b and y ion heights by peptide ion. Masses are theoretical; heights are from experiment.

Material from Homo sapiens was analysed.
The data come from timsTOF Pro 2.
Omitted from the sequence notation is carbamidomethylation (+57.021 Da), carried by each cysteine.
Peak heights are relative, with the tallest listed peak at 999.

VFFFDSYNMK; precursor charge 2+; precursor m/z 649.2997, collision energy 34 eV
  247.144 : 593 b2+
  278.153 : 250 y2+
  392.196 : 614 y3+
  394.213 : 208 b3+
  555.260 : 260 y4+
  642.292 : 708 y5+
  757.319 : 999 y6+
  904.387 : 354 y7+
  906.403 : 125 b7+
  1051.455 : 874 y8+
  1198.524 : 104 y9+

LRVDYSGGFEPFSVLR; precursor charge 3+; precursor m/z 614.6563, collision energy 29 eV
  359.716 : 819 y6++
  369.261 : 139 b3+
  387.271 : 541 y3+
  474.303 : 958 y4+
  484.288 : 624 b4+
  562.772 : 194 b10++
  621.372 : 708 y5+
  647.351 : 333 b5+
  718.425 : 999 y6+
  734.383 : 666 b6+
  791.405 : 500 b7+
  847.467 : 139 y7+
  848.426 : 652 b8+
  995.495 : 291 b9+
  1124.537 : 153 b10+

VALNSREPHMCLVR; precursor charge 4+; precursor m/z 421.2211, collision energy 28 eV
  387.271 : 611 y3+
  408.204 : 736 y6++
  456.731 : 791 y7++
  547.302 : 389 y4+
  599.303 : 305 y9++
  642.819 : 555 y10++
  678.343 : 999 y5+
  815.401 : 153 y6+
  912.454 : 694 y7+
  1041.497 : 333 y8+

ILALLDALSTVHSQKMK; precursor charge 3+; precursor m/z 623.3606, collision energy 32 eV
  411.297 : 695 b4+
  479.761 : 317 y8++
  523.277 : 695 y9++
  534.307 : 280 y4+
  579.819 : 305 y10++
  615.337 : 634 y11++
  621.339 : 292 y5+
  672.851 : 280 y12++
  729.393 : 268 y13++
  758.398 : 244 y6+
  785.935 : 621 y14++
  821.453 : 426 y15++
  857.466 : 560 y7+
  877.995 : 999 y16++
  958.514 : 536 y8+
  1045.546 : 512 y9+
  1158.630 : 366 y10+
  1229.667 : 305 y11+
  1344.694 : 146 y12+
  1457.778 : 353 y13+